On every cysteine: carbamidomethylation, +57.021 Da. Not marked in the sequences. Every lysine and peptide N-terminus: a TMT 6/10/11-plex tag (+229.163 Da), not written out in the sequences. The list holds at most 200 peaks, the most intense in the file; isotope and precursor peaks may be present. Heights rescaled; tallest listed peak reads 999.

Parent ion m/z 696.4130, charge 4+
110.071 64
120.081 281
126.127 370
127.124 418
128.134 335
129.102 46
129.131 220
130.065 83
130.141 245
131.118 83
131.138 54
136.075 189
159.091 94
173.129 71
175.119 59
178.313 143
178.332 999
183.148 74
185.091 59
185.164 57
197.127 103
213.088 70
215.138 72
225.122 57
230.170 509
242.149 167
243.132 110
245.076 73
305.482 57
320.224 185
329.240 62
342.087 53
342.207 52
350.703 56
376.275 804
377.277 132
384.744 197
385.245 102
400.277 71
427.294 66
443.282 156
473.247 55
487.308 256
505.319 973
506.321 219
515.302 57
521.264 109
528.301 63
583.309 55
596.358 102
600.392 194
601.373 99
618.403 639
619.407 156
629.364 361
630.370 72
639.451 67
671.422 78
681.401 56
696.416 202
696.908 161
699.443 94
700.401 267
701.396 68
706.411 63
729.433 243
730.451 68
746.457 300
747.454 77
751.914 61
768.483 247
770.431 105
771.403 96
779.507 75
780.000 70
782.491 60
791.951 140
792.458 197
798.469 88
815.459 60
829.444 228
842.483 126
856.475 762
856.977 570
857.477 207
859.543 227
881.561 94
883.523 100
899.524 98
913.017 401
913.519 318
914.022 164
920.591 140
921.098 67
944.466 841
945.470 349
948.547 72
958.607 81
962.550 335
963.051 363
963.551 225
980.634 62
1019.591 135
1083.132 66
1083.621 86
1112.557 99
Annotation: 376.28 -> y1 +K, 505.32 -> y2 +E, 618.40 -> y3 +L, 746.46 -> y4 +Q, 859.54 -> y5 +L, 958.61 -> y6 +V, 779.51 -> y9 2+ +KEI, 329.24 -> b1 +V, 443.28 -> b2 +N, 629.36 -> b3 +W, 700.40 -> b4 +A, 829.44 -> b5 +E, 944.47 -> b6 +D, 1112.56 -> b8 +PA, 791.95 -> b10 2+ +LK, 856.48 -> b11 2+ +E, 913.02 -> b12 2+ +I, 962.55 -> b13 2+ +V, 1083.13 -> b15 2+ +LQ, 487.31 -> y2-H2O, 600.39 -> y3-H2O, 729.43 -> y4-NH3, 601.37 -> a3, 696.42 -> precursor 4+, 185.09 -> DP-CO internal, 213.09 -> DP internal, 215.14 -> EI-CO internal, 225.12 -> EI-H2O internal, 242.15 -> LQ internal, 243.13 -> EI internal, 245.08 -> ED internal, 768.48 -> PALKE internal, 881.56 -> PALKEI internal, 159.09 -> imm(W), 230.17 -> tag ion, 126.13 -> reporter ion, 127.12 -> reporter ion, 128.13 -> reporter ion, 129.13 -> reporter ion, 130.14 -> reporter ion, 131.14 -> reporter ion, 377.28 -> y1 M+1, 506.32 -> y2 M+1, 619.41 -> y3 M+1, 630.37 -> b3 M+1, 747.45 -> y4 M+1, 792.46 -> b10 2+ M+1, 856.98 -> b11 2+ M+1, 857.48 -> b11 2+ M+2, 913.52 -> b12 2+ M+1, 914.02 -> b12 2+ M+2, 945.47 -> b6 M+1, 963.05 -> b13 2+ M+1, 963.55 -> b13 2+ M+2
Assignment: VNWAEDPALKEIVLQLEK
Assignment confidence: confident, 99%
Other contenders: none
Modified residues: only the fixed ones; Chemical formula: C120[13C]12H215N26[15N]3O35; Calculated monoisotopic mass: 2781.6249 Da; Precursor neutral mass: 2781.623 Da

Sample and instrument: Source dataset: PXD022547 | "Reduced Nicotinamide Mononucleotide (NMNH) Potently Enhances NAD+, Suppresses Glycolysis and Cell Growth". The specimen is from Homo sapiens. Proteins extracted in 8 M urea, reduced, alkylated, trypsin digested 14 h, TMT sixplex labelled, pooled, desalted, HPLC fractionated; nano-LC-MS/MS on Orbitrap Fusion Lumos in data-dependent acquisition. Sample details: material: cultured cells. Proteins were cut into peptides with trypsin. Recorded with HCD fragmentation (instrument: Orbitrap Fusion Lumos).